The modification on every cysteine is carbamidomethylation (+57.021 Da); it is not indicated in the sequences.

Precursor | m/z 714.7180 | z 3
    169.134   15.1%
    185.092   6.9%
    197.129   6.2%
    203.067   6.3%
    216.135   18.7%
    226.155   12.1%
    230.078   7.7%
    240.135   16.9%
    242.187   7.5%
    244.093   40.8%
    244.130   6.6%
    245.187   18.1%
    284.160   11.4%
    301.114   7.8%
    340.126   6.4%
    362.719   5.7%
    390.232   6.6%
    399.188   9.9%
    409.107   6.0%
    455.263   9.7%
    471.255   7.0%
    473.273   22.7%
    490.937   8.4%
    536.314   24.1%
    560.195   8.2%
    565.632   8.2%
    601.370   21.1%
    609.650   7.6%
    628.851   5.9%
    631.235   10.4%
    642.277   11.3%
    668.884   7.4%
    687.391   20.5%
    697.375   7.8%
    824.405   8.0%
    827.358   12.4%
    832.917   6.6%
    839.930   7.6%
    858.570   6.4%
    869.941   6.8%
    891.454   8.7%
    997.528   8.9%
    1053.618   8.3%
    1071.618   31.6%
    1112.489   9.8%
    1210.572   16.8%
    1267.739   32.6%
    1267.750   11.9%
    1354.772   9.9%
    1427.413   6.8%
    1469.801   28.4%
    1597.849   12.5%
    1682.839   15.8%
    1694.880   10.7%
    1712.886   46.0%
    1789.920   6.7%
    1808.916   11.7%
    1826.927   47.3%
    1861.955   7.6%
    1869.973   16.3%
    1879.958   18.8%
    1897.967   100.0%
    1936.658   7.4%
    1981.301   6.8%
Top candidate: SKKEKSPKSAPVSDQDNAIL (99%)
Error: -0.3 ppm
Matched intensity: 68%
Bond coverage: 11 of 19
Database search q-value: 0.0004
From protein: Charged multivesicular body protein 6 (vps-20, Q9BL60)
Protein positions: 6-25
Species: Caenorhabditis elegans
Observed mass: 2141.132 Da
Marked peaks:
| m/z | ion |
|---|---|
| 169.134 | internal PV-CO |
| 185.092 | internal SP |
| 197.129 | internal PV |
| 203.067 | internal SD |
| 216.135 | b2 |
| 226.155 | internal PK |
| 230.078 | internal DN |
| 244.093 | internal DQ |
| 245.187 | y2 |
| 284.160 | internal PVS |
| 301.114 | internal DNA |
| 399.188 | internal PVSD |
| 455.263 | b4-H2O |
| 473.273 | b4 |
| 536.314 | b10^2+ |
| 601.370 | b5 |
| 642.277 | internal PVSDQD |
| 668.884 | b13-H2O^2+ |
| 891.454 | y17-NH3^2+ |
| 1071.618 | b10 |
| 1267.739 | b12 |
| 1354.772 | b13 |
| 1469.801 | b14 |
| 1597.849 | b15 |
| 1694.880 | b16-H2O |
| 1712.886 | b16 |
| 1808.916 | b17-H2O |
| 1826.927 | b17 |
| 1869.973 | a18 |
| 1879.958 | b18-H2O |
| 1897.967 | b18 |

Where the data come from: Material from Caenorhabditis elegans was analysed. Recorded for this sample: strain: syp-4::ha(ie29); gfp::cosa-1(meIs8); genotype: HA-tagged SYP-4, GFP-tagged COSA-1; material: meiotic nuclei from germline; time: young adult (48 hours after L1); medium: peptone-enriched nematode growth medium with E. coli OP50; treatment: bait: anti-HA antibody (SYP-4::HA); extract: anti-HA immunoprecipitation, in-gel digestion. Digestion was done with chymotrypsin.